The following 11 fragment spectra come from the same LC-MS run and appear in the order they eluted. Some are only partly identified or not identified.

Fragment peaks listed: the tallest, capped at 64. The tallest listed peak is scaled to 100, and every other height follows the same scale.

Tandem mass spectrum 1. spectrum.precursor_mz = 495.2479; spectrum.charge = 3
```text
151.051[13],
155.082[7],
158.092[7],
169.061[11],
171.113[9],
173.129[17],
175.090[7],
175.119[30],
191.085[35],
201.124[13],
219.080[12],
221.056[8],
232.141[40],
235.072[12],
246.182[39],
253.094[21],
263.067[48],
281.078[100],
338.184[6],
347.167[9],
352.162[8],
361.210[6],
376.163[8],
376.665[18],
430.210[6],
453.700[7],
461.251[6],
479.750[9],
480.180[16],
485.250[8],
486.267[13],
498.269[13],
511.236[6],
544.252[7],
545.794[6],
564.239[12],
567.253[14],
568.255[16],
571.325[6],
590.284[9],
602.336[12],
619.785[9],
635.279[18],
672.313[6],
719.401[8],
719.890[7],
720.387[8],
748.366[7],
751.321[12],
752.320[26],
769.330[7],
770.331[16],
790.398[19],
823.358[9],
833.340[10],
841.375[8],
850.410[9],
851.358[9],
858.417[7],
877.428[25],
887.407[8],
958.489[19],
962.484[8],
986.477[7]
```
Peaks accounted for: 246.182 -> y2, 263.067 -> b2-H2O, 281.078 -> b2, 352.162 -> VHD internal, 361.210 -> y3, 498.269 -> y4, 545.794 -> y9^2, 602.336 -> y10^2, 619.785 -> b10^2, 887.407 -> b7, 962.484 -> y8, 986.477 -> b8
Top candidate: EEIKNNHVHDVK + a sodium ion in place of a proton (+21.982 Da) (site open)
Estimated confidence: 0.90

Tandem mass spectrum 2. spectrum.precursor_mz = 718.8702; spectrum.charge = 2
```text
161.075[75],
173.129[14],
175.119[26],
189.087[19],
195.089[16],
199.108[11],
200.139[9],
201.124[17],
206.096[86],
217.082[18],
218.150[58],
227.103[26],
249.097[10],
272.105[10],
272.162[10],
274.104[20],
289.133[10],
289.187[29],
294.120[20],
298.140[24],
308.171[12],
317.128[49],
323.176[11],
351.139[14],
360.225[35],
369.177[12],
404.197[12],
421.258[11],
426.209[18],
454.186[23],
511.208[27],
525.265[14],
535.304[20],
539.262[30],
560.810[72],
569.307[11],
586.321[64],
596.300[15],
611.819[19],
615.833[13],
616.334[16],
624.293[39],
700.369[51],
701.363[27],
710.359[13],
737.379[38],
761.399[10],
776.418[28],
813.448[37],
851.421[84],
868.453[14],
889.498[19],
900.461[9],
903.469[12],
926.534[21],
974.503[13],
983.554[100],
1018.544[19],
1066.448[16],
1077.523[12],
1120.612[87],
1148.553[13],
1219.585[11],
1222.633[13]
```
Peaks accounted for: 161.075 -> a1, 195.089 -> HG internal, 199.108 -> PE-CO internal, 200.139 -> y2-H2O, 201.124 -> y2-NH3, 218.150 -> y2, 227.103 -> PE internal, 272.162 -> y3-NH3, 289.133 -> a2, 289.187 -> y3, 298.140 -> PEA internal, 308.171 -> HGL internal, 317.128 -> b2, 360.225 -> y4, 369.177 -> PEAA internal, 421.258 -> HGLI internal, 426.209 -> b7^2, 454.186 -> b3, 511.208 -> b4, 539.262 -> b9^2, 560.810 -> y11^2, 586.321 -> y6, 596.300 -> a5, 615.833 -> y12-H2O^2, 616.334 -> y12-H2O^2 isotope, 624.293 -> b5, 700.369 -> y7, 710.359 -> precursor-NH3^2, 737.379 -> b6, 813.448 -> y8, 851.421 -> b7, 926.534 -> y9, 983.554 -> y10, 1077.523 -> b9, 1120.612 -> y11, 1148.553 -> b10, 1219.585 -> b11
Top candidate: [+57.0215]-MQHGLINPEAAAK
Estimated confidence: 0.70
Alternatives: something else, 0.30

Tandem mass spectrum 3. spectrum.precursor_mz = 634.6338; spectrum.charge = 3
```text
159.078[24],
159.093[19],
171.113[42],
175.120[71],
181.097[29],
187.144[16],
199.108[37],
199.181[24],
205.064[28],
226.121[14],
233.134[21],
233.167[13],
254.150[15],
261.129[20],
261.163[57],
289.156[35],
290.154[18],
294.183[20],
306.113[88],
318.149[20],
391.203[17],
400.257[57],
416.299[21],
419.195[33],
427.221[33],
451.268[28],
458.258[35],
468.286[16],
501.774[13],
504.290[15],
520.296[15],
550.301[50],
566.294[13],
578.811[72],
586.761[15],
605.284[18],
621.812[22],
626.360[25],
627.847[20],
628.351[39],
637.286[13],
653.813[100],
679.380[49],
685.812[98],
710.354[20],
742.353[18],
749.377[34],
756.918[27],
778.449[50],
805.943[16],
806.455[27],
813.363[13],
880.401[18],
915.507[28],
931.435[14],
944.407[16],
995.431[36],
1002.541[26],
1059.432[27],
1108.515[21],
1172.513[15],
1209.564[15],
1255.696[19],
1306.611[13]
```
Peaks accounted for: 159.078 -> b2, 175.120 -> y1, 306.113 -> b3, 318.149 -> GM[+15.9949]L internal, 391.203 -> a4, 419.195 -> b4, 427.221 -> PTLD internal, 468.286 -> b5-CH4SO, 586.761 -> y9^2, 637.286 -> y10^2, 685.812 -> y11^2, 742.353 -> y12^2, 813.363 -> y6, 944.407 -> y7, 1059.432 -> y8, 1172.513 -> y9
Top candidate: TGM[+15.9949]LLPTLDMTM[+31.9898]MKDR
Estimated confidence: 0.45
Alternatives: TGM[+15.9949]LLPTLDMTMM[+31.9898]KDR, 0.45
Same sequence; the site is what is uncertain.

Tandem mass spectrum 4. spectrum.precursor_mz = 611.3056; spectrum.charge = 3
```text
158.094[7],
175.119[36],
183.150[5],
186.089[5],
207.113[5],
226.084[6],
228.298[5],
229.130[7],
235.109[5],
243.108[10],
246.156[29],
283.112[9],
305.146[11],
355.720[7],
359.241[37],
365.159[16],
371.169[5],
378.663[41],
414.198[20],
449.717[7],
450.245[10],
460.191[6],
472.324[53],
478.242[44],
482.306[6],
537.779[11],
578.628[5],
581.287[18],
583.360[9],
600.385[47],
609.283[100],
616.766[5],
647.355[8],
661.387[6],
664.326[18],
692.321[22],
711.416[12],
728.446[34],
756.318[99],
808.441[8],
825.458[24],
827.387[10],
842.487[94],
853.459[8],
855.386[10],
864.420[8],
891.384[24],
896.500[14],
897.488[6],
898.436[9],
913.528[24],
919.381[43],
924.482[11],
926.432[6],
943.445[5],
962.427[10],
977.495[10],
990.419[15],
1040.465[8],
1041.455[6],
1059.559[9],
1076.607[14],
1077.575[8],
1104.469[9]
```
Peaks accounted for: 158.094 -> y1-NH3, 175.119 -> y1, 186.089 -> AN internal, 207.113 -> YA-CO internal, 229.130 -> y2-NH3, 235.109 -> YA internal, 243.108 -> NQ internal, 246.156 -> y2, 305.146 -> b5^2, 359.241 -> y3, 365.159 -> b3, 371.169 -> NQQ internal, 378.663 -> b6^2, 450.245 -> a4, 460.191 -> b7^2, 472.324 -> y4, 478.242 -> b4, 581.287 -> a5, 583.360 -> y5-NH3, 600.385 -> y5, 609.283 -> b5, 616.766 -> b10^2, 692.321 -> b6-CH4SO, 711.416 -> y6-NH3, 728.446 -> y6, 756.318 -> b6, 825.458 -> y7-NH3, 842.487 -> y7, 855.386 -> b7-CH4SO, 891.384 -> a7, 896.500 -> y8-NH3, 913.528 -> y8, 919.381 -> b7, 962.427 -> a8, 990.419 -> b8, 1040.465 -> b9-CH4SO, 1059.559 -> y9-NH3, 1104.469 -> b9
Top candidate: RGEIMM[+15.9949]YANQQLLAR with a sodium ion in place of a proton (+21.982 Da); the site is not settled
Estimated confidence: 0.90

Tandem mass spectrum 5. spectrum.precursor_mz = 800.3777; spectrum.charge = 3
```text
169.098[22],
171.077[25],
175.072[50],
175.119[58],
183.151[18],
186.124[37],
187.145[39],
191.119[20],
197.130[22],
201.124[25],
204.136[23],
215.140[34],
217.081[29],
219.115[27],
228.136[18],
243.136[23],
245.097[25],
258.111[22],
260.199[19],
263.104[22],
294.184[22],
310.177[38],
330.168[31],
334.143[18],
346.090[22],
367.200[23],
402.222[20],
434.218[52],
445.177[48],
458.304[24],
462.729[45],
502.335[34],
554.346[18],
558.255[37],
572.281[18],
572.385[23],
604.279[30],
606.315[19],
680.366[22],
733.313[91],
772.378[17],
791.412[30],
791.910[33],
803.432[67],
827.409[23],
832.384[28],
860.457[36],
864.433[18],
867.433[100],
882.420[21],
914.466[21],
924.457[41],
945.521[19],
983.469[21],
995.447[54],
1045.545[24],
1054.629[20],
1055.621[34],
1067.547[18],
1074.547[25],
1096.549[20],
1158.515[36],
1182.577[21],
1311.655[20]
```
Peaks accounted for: 175.072 -> b2, 258.111 -> b3-H2O, 310.177 -> y2, 402.222 -> y7-CH4SO^2, 434.218 -> y7^2, 606.315 -> y5-NH3, 803.432 -> y7-CH4SO, 867.433 -> y7, 1067.547 -> y9, 1182.577 -> y10
Top candidate: SSTDFAFFK[+57.0215]EDSLPM[+15.9949]AEIYK
Estimated confidence: 0.25
Alternatives: something else, 0.75

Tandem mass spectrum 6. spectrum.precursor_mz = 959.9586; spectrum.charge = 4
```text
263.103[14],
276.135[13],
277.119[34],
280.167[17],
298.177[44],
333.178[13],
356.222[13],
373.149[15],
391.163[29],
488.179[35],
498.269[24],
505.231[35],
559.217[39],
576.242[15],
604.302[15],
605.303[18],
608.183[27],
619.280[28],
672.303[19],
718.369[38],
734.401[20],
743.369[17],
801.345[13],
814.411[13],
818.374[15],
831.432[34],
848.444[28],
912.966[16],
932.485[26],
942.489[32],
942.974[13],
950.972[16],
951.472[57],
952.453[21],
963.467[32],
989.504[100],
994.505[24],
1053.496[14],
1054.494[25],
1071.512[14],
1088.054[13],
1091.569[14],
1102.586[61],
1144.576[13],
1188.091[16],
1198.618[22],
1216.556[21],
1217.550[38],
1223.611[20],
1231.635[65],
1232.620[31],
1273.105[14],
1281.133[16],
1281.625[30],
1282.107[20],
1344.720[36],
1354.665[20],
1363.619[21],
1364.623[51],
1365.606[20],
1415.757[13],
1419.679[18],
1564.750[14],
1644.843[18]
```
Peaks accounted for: 298.177 -> b3-H2O, 391.163 -> FEN internal, 498.269 -> y4, 734.401 -> y6, 848.444 -> y7, 912.966 -> y15^2, 963.467 -> y8, 994.505 -> y16^2, 1091.569 -> y9, 1144.576 -> y19^2, 1188.091 -> y20^2, 1223.611 -> y21^2, 1281.133 -> y22^2, 1281.625 -> y22^2 isotope, 1354.665 -> y23^2, 1364.623 -> b23-H2O^2
Top candidate: LTTFFENFEFDASNSVYFSKEEIKN[+0.9840]NHVHDVK
Estimated confidence: 0.80
Alternatives: LTTFFENFEFDASNSVYFSKEEIKNN[+0.9840]HVHDVK, 0.05
Same sequence; the site is what is uncertain.

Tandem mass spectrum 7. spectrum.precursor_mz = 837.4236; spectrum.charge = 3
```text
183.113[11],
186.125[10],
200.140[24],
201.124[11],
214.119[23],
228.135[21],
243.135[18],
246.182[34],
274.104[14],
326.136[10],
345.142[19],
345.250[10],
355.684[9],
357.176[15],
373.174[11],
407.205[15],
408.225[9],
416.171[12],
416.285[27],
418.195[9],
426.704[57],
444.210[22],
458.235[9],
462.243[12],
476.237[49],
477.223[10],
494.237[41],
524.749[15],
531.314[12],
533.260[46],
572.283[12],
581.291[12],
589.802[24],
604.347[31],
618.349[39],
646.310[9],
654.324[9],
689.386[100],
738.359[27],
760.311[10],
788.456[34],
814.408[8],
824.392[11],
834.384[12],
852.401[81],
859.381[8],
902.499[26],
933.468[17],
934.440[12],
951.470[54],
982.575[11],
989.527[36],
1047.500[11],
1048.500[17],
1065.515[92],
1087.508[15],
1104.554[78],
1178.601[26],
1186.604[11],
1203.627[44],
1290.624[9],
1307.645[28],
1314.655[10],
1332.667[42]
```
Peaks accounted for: 186.125 -> NV-CO internal, 200.140 -> NI-CO internal, 214.119 -> NV internal, 228.135 -> NI internal, 243.135 -> IE internal, 246.182 -> y2, 274.104 -> ASD internal, 345.142 -> ASDA internal, 345.250 -> y3, 357.176 -> NIE internal, 373.174 -> VASD internal, 407.205 -> b3, 416.285 -> y4, 418.195 -> b7-NH3^2, 426.704 -> b7^2, 476.237 -> b8^2, 494.237 -> b4, 524.749 -> b9-NH3^2, 531.314 -> y5, 533.260 -> b9^2, 572.283 -> PFNVN internal, 581.291 -> b10-NH3^2, 589.802 -> b10^2, 618.349 -> y6, 654.324 -> b11^2, 689.386 -> y7, 738.359 -> b6, 788.456 -> y8, 834.384 -> b7-H2O, 852.401 -> b7, 902.499 -> y9, 933.468 -> b8-H2O, 934.440 -> b8-NH3, 951.470 -> b8, 989.527 -> y10, 1047.500 -> b9-H2O, 1065.515 -> b9, 1104.554 -> y11, 1178.601 -> b10, 1186.604 -> y12-NH3, 1203.627 -> y12, 1290.624 -> b11-NH3, 1307.645 -> b11, 1314.655 -> y13-H2O, 1332.667 -> y13
Top candidate: [+42.0106]-LNHSPFNVNIEVDSNVASDAVVK
Estimated confidence: 0.40
Alternatives: something else, 0.60

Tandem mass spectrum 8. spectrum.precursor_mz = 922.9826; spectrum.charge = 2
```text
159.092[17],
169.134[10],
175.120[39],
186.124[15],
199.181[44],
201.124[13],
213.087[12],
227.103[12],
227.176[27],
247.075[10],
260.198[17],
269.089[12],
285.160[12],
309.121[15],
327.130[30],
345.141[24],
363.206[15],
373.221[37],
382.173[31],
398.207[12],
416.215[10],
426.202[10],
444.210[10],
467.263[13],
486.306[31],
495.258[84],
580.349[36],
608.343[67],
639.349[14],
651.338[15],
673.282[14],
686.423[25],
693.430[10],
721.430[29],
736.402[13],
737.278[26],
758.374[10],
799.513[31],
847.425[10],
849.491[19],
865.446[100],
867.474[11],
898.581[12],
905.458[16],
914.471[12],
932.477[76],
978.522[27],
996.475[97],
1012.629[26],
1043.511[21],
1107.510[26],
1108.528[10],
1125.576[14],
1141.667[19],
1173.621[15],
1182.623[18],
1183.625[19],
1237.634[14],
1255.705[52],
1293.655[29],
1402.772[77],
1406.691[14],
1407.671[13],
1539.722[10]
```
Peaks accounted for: 199.181 -> a2, 227.176 -> b2, 260.198 -> y2, 382.173 -> LDH[+15.9949] internal, 467.263 -> a4, 495.258 -> b4, 580.349 -> a5, 608.343 -> b5, 651.338 -> y5, 693.430 -> a6, 721.430 -> b6, 849.491 -> b7, 914.471 -> precursor-NH3^2, 932.477 -> y8-CH4SO, 996.475 -> y8, 1107.510 -> y9-NH3, 1173.621 -> y10-CH4SO
Top candidate: LLDH[+15.9949]ILQPTM[+15.9949]FEDIK
Estimated confidence: 0.65
Alternatives: something else, 0.35

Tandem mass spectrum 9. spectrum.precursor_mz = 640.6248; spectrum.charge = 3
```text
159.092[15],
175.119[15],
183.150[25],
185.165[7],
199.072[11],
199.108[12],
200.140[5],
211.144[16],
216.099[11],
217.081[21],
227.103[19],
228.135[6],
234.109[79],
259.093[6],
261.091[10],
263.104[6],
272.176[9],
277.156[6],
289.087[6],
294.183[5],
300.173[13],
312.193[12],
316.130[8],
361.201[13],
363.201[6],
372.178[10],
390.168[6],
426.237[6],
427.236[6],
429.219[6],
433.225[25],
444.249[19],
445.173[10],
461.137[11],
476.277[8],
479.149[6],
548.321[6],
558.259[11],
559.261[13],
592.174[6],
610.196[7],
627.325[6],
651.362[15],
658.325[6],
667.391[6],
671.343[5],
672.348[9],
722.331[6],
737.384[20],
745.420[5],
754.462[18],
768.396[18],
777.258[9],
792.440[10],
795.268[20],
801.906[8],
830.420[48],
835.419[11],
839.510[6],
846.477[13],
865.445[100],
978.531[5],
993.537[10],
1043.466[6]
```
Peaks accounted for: 175.119 -> y1, 199.072 -> b2-H2O, 217.081 -> b2, 363.201 -> y3, 390.168 -> PEY internal, 433.225 -> y7^2, 461.137 -> b4-H2O, 476.277 -> y4, 479.149 -> b4, 592.174 -> b5-H2O, 610.196 -> b5, 768.396 -> y6, 777.258 -> b7-H2O, 795.268 -> b7, 865.445 -> y7, 978.531 -> y8
Top candidate: [+42.0106]-SSM[+15.9949]DMQGFIPEYLSTR
Estimated confidence: 0.75
Alternatives: [+42.0106]-SSMDM[+15.9949]QGFIPEYLSTR, 0.15; something else, 0.10
Same sequence; the site is what is uncertain.

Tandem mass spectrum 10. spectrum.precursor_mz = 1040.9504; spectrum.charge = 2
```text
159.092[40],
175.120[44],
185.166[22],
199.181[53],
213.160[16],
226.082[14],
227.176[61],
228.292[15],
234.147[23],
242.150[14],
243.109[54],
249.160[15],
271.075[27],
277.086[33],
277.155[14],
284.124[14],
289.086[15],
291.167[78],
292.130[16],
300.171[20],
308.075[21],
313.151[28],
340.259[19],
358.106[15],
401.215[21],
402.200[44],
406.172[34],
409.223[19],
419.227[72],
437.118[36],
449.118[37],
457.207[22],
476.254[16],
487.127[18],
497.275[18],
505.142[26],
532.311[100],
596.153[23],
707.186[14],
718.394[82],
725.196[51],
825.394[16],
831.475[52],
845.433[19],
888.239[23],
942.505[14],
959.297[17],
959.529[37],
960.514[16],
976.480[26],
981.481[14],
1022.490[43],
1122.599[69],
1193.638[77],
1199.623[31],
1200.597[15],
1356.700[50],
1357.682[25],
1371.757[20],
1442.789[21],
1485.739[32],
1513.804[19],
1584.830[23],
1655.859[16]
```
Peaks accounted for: 159.092 -> imm W, 234.147 -> y2, 242.150 -> QL internal, 277.086 -> M[+15.9949]E internal, 291.167 -> y3, 292.130 -> YQ internal, 300.171 -> LW internal, 308.075 -> C[+57.0215]M[+15.9949] internal, 401.215 -> y4-H2O, 402.200 -> y4-NH3, 419.227 -> y4, 437.118 -> C[+57.0215]M[+15.9949]E internal, 476.254 -> AYQL internal, 532.311 -> y5, 707.186 -> b5-H2O, 718.394 -> y6, 831.475 -> y7, 942.505 -> y8-NH3, 959.297 -> b7, 959.529 -> y8, 1122.599 -> y9, 1193.638 -> y10, 1356.700 -> y11, 1485.739 -> y12
Top candidate: [+43.0058]-MNC[+57.0215]M[+15.9949]EYAYQLWLQGSK
Estimated confidence: 0.60
Alternatives: [+43.0058]-M[+15.9949]NC[+57.0215]MEYAYQLWLQGSK, 0.25; something else, 0.15
Same sequence; the site is what is uncertain.

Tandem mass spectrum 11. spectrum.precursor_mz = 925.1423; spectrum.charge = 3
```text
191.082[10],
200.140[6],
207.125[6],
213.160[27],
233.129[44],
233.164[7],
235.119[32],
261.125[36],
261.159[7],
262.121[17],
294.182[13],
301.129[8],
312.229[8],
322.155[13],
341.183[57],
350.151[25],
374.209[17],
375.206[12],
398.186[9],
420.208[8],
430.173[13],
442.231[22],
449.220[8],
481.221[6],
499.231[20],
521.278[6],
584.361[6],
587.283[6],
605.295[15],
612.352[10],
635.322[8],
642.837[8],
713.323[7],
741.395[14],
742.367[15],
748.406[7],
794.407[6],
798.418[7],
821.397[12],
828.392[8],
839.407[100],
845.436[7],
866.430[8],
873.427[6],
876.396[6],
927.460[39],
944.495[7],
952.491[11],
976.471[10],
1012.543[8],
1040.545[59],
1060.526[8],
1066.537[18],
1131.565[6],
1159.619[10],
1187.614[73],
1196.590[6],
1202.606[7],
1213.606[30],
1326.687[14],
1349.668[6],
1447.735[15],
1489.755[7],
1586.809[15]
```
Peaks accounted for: 207.125 -> PH-CO internal, 213.160 -> b2, 233.129 -> PY-CO internal, 233.164 -> LF-CO internal, 235.119 -> PH internal, 261.125 -> PY internal, 261.159 -> LF internal, 262.121 -> FN internal, 301.129 -> YH internal, 312.229 -> b3, 341.183 -> y3, 374.209 -> PYL internal, 375.206 -> LFN internal, 398.186 -> PHY internal, 420.208 -> y7^2, 430.173 -> YHE internal, 442.231 -> y4, 499.231 -> PHYT internal, 521.278 -> LFPY internal, 584.361 -> a5, 587.283 -> y5-H2O, 605.295 -> y5, 612.352 -> b5, 635.322 -> PYLFN internal, 642.837 -> b11^2, 741.395 -> b6, 748.406 -> PYLFNI internal, 798.418 -> b7, 821.397 -> y7-H2O, 839.407 -> y7, 845.436 -> b14-H2O^2, 927.460 -> b8, 952.491 -> y8, 1012.543 -> a9, 1040.545 -> b9, 1066.537 -> y9, 1159.619 -> a10, 1187.614 -> b10, 1213.606 -> y10, 1326.687 -> y11, 1447.735 -> b12, 1489.755 -> y12, 1586.809 -> y13
Top candidate: VLVYHEGELFPYLFNIPHYTPD[-18.0106]K
Estimated confidence: 0.85
Alternatives: something else, 0.15

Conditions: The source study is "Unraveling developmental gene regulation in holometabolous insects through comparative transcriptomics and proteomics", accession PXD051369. Origin (species): Bombyx mori. Developmental time course of the silkworm Bombyx mori covering egg, larval, pupal and adult stages, profiled by paired proteomics and 3' RNA-seq from the same whole-animal samples. Five pooled replicates per timepoint were measured by label-free single-shot proteomics to characterise stage-specific protein dynamics and compare them with transcripts and with Drosophila melanogaster. The sample: material: whole animal; time: pupa, day 3 post-pupation; stage: pupa. Enzyme: trypsin. Fragmentation by HCD; spectra measured on Orbitrap Exploris 480.